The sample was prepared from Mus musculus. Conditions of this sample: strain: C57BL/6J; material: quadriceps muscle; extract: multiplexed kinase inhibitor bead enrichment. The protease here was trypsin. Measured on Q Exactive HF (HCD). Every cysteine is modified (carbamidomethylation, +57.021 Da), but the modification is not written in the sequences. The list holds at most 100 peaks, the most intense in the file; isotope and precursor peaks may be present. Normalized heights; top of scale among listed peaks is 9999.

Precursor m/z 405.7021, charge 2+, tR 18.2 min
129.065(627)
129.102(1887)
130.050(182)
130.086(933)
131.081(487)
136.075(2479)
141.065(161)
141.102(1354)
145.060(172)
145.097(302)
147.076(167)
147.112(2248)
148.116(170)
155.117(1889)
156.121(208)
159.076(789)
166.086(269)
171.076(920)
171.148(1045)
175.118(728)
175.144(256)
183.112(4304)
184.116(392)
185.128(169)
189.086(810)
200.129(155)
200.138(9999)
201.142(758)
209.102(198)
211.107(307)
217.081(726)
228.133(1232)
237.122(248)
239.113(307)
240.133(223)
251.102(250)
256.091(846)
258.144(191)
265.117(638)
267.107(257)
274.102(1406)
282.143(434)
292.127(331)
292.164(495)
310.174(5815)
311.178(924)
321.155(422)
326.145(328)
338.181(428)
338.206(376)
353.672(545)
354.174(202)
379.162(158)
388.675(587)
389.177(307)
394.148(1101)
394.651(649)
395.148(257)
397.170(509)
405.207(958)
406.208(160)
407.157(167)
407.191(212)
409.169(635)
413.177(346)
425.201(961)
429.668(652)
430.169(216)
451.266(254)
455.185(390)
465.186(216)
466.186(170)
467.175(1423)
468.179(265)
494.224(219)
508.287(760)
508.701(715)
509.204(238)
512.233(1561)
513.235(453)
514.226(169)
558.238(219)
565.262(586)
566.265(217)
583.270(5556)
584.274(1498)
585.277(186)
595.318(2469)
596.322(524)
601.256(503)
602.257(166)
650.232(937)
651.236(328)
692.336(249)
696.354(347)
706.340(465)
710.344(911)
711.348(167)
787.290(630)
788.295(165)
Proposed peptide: NIASDYK [99%]
Modifications: none | Error: -2.8 ppm | Matched intensity: 53% | Bonds covered: 6 of 6 | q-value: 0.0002 | Source protein: Nebulin (Neb, A0A571BF58) | Location: 1320-1326 | Species: Mus musculus | Measured neutral mass: 809.390 Da
Ion assignments: y1-H2O = 129.10; y1-NH3 = 130.09; internal-AS-CO = 131.08; immonium Y = 136.08; internal-AS-H2O = 141.07; y1 = 147.11; y1 M+1 = 148.12; internal-AS = 159.08; internal-IA = 185.13; a2 = 200.14; a2 M+1 = 201.14; b2-NH3 = 211.11; b2 = 228.13; internal-ASD-H2O = 256.09; internal-ASD = 274.10; b3-NH3 = 282.14; y2-H2O = 292.16; y2 = 310.17; y2 M+1 = 311.18; y3-H2O = 407.19; y3 = 425.20; y4-H2O = 494.22; y4 = 512.23; y4 M+1 = 513.24; y5-H2O = 565.26; y5-H2O M+1 = 566.27; y5 = 583.27; y5 M+1 = 584.27; y5 M+2 = 585.28; y6 = 696.35